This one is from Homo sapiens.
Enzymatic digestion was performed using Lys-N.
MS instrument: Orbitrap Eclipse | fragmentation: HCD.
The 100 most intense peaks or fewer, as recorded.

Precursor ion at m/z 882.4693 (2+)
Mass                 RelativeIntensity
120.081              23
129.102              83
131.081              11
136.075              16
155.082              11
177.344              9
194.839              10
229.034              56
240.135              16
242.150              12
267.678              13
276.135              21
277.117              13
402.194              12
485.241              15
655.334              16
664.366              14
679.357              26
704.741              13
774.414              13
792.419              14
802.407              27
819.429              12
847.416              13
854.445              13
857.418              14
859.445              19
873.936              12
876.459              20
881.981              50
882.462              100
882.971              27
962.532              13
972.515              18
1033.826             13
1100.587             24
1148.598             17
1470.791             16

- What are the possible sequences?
  KSADTLWGIQKELQF (near certain)

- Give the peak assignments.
  664.366 [y5]; 792.419 [y6]; 962.532 [y8]; 1148.598 [y9]; 402.194 [b4]; 802.407 [b7]; 859.445 [b8]; 972.515 [b9]; 1100.587 [b10]; 679.357 [b12^2+]; 1470.791 [b13]; 276.135 [y2-H2O]; 277.117 [y2-NH3]; 774.414 [y6-H2O]; 485.241 [b5-H2O]; 882.462 [precursor^2+]; 242.150 [int(IQ)]; 120.081 [Imm-F]; 882.971 [precursor^2+ isotope]

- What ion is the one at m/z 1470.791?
  The peak at m/z 1470.791 is b13: the first 13 residues (KSADTLWGIQKEL), charge 1+.